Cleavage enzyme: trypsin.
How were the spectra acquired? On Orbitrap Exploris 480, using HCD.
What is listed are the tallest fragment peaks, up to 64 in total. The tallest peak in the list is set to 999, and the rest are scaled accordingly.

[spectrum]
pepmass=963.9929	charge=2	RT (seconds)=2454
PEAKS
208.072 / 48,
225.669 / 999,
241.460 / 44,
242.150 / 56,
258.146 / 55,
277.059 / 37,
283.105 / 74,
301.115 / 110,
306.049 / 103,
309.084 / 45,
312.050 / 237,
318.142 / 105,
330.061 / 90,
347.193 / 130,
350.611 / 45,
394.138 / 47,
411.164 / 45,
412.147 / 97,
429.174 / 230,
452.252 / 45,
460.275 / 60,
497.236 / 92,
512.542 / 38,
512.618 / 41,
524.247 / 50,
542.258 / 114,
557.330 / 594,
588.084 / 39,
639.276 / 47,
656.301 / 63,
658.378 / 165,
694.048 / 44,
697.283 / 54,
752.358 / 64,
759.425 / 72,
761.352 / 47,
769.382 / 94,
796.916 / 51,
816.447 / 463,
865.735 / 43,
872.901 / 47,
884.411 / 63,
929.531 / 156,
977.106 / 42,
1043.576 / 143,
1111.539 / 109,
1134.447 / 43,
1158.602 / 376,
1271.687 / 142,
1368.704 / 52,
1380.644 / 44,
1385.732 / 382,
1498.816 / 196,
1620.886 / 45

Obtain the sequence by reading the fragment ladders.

From precursor m/z 963.9929 and charge 2+, the neutral mass comes to 1925.971 Da.

Beginning at water plus a proton (19.018), read the y ions from the C-terminus:
y ion 347.193: +328.175 = residues left unassigned
y ion 460.275: +113.082 = L/I
y ion 557.330: +97.055 = P
y ion 658.378: +101.048 = T
y ion 759.425: +101.047 = T
y ion 816.447: +57.022 = G
y ion 929.531: +113.084 = L/I
y ion 1043.576: +114.045 = N
y ion 1158.602: +115.026 = D
y ion 1271.687: +113.085 = L/I
y ion 1385.732: +114.045 = N
y ion 1498.816: +113.084 = L/I
Going from the last y ion to the whole peptide (MH+): 428.16 = residues left unassigned

b series (read from the N-terminus; start 1.007, a proton):
b ion 301.115: +300.108 = a gap that could be H + Y, or N + W
b ion 429.174: +128.059 = Q
b ion 542.258: +113.084 = L/I
b ion 656.301: +114.043 = N
b ion 769.382: +113.081 = L/I
b ion 884.411: +115.029 = D
b ion 1111.539: +227.128 = a gap that could be A + R, or L/I + N, or Q + V

Together the steps give (300.108 Da)QLNLDNLGTTPL(328.175 Da), with each open stretch written as its mass. L = Leu or Ile.

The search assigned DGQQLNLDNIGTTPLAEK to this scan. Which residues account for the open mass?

- DGQ: calculated 300.107, observed 300.108
- AEK: calculated 328.175, observed 328.175
Its calculated mass is 1925.969 Da, and the precursor gives 1925.971.

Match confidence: confident, 99%
Interpreted peaks: 347.19 (y3 +AEK), 460.28 (y4 +L), 557.33 (y5 +P), 658.38 (y6 +T), 759.43 (y7 +T), 816.45 (y8 +G), 929.53 (y9 +I), 1043.58 (y10 +N), 1158.60 (y11 +D), 1271.69 (y12 +L), 1385.73 (y13 +N), 1498.82 (y14 +L), 301.12 (b3 +DGQ), 429.17 (b4 +Q), 542.26 (b5 +L), 656.30 (b6 +N), 769.38 (b7 +L), 884.41 (b8 +D), 1111.54 (b10 +NI), 258.15 (y2-H2O), 1368.70 (y13-NH3), 283.11 (b3-H2O), 411.16 (b4-H2O), 412.15 (b4-NH3), 524.25 (b5-H2O), 639.28 (b6-NH3), 752.36 (b7-NH3), 242.15 (int. QL)